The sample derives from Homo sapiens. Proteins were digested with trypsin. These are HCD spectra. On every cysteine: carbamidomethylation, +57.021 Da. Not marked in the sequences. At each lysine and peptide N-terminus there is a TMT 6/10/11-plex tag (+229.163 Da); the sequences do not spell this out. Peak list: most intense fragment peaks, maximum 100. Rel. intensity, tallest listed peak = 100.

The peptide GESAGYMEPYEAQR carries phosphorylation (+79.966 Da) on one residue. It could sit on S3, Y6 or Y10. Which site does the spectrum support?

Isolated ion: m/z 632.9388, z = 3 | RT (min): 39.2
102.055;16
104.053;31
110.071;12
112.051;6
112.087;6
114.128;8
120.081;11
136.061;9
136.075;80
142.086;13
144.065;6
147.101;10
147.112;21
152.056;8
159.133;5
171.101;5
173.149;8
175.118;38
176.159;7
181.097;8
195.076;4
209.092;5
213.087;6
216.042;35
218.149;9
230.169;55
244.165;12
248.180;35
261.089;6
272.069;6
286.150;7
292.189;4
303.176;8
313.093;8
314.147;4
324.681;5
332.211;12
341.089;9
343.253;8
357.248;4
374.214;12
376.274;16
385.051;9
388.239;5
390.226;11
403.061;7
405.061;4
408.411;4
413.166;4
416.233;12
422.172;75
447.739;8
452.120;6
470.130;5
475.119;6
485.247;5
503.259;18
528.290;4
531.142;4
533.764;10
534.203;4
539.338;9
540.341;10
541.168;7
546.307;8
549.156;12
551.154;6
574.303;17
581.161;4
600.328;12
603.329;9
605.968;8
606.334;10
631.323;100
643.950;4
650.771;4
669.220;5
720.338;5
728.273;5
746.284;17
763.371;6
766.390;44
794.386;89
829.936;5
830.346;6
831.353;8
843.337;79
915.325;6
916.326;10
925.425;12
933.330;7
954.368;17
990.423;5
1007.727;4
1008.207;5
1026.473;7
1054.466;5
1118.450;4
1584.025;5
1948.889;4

Putting the modification on Y10 matches y(6)²⁺ at 422.172, b(6) at 794.386 and y(6) at 843.337; putting it on Y6 does not. Evidence: b(5) at 631.323, b(6) at 794.386 and y(6) at 843.337. Fits Y10. Does not fit S3. Y10 is the modified position, so the peptide reads GESAGYMEPY[Phospho]EAQR.

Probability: 99%
Annotation: 175.12 = y(1), 303.18 = y(2), 374.21 = y(3), 746.28 = y(5), 843.34 = y(6), 422.17 = y(6)²⁺, 416.23 = b(2), 503.26 = b(3), 574.30 = b(4), 631.32 = b(5), 794.39 = b(6), 925.43 = b(7), 1054.47 = b(8), 286.15 = y(2)-NH3, 485.25 = y(4)-H2O, 728.27 = y(5)-H2O, 413.17 = y(6)-H2O²⁺, 954.37 = y(7)-H2O, 388.24 = a(2), 546.31 = a(4), 603.33 = a(5), 766.39 = a(6), 1026.47 = a(8), 261.09 = ME internal, 313.09 = PY[Phospho]-CO internal, 341.09 = PY[Phospho] internal, 452.12 = EPY[Phospho]-H2O internal, 470.13 = EPY[Phospho] internal, 541.17 = PY[Phospho]EA internal, 102.06 = imm(E), 104.05 = imm(M), 112.09 = imm(R-NH3), 136.08 = imm(Y), 216.04 = imm(Y(ph)), 230.17 = intact tag